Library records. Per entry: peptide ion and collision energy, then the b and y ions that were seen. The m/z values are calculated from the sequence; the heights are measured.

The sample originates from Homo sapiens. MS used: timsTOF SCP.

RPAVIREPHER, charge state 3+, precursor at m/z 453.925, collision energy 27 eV
<peaks>
304.1616 75 y2;
325.1983 68 b3;
347.2296 67 b6(2+);
411.7509 100 b7(2+);
424.2667 28 b4;
441.2205 92 y3;
538.2732 42 y4;
553.8069 82 y9(2+);
593.3280 63 b10(2+);
602.3333 46 y10(2+);
667.3158 33 y5
</peaks>

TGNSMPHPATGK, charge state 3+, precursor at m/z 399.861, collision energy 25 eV
<peaks>
305.1819 72 y3;
305.6690 98 y6(2+);
354.1954 72 y7(2+);
376.2191 52 y4;
463.2317 64 y9(2+);
473.2718 64 y5;
548.7639 100 y11(2+);
610.3307 42 y6;
707.3835 66 y7;
838.4240 51 y8;
893.3934 48 b9;
925.4560 41 y9
</peaks>

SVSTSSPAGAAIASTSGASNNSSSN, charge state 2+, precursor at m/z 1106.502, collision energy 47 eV
<peaks>
307.1248 85 y3;
394.1569 48 y4;
462.2195 69 b5;
508.1998 100 y5;
549.2515 49 b6;
622.2427 69 y6;
646.3043 47 b7;
709.2747 48 y7;
717.3414 18 b8;
780.3118 76 y8;
837.3333 75 y9;
845.4000 38 b10;
916.4371 47 b11;
924.3654 77 y10;
1025.4130 52 y11;
1029.5211 57 b12;
1100.5582 44 b13;
1112.4451 44 y12;
1183.4822 7 y13;
1367.6034 61 y15;
1495.6619 25 y17;
1663.7518 17 y19
</peaks>

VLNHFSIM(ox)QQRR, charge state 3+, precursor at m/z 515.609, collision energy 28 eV
<peaks>
467.7480 83 y7(2+);
541.2822 83 y8(2+);
587.3372 57 y4;
609.8116 39 y9(2+);
611.3300 36 b5;
666.8331 100 y10(2+);
698.3621 50 b6;
723.3751 23 y11(2+)
</peaks>

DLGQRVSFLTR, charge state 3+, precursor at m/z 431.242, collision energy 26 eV
<peaks>
389.2507 19 y3;
503.7932 36 y8(2+);
532.3040 100 y9(2+);
536.3191 35 y4;
588.8460 28 y10(2+);
623.3511 32 y5;
722.4196 36 y6
</peaks>

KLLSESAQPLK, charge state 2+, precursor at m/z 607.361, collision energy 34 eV
<peaks>
242.1863 38 b2;
355.2704 67 b3;
357.2496 68 y3;
442.3024 51 b4;
485.3082 6 y4;
571.3450 62 b5;
643.3774 100 y6;
658.3770 51 b6;
729.4141 55 b7;
772.4199 35 y7;
857.4727 60 b8;
859.4520 53 y8;
954.5255 5 b9;
972.5360 51 y9;
1067.6095 50 b10;
1085.6201 12 y10
</peaks>

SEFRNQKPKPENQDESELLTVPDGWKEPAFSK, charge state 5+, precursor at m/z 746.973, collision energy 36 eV
<peaks>
217.0819 32 b2;
381.2133 45 y3;
525.2744 38 y9(2+);
549.3031 44 y5;
631.3142 100 y11(2+);
634.2944 18 b5;
671.3491 33 b11(2+);
678.3457 35 y6;
680.8484 41 y12(2+);
731.3723 57 y13(2+);
762.3529 35 b6;
787.9143 42 y14(2+);
792.3999 33 b13(2+);
806.4407 20 y7;
844.4564 45 y15(2+);
849.9133 32 b14(2+);
890.4479 15 b7;
914.4346 34 b15(2+);
952.4937 33 y17(2+);
957.9507 37 b16(2+);
1022.4720 40 b17(2+);
1049.5415 17 y9;
1079.0140 18 b18(2+);
1261.6212 21 y11
</peaks>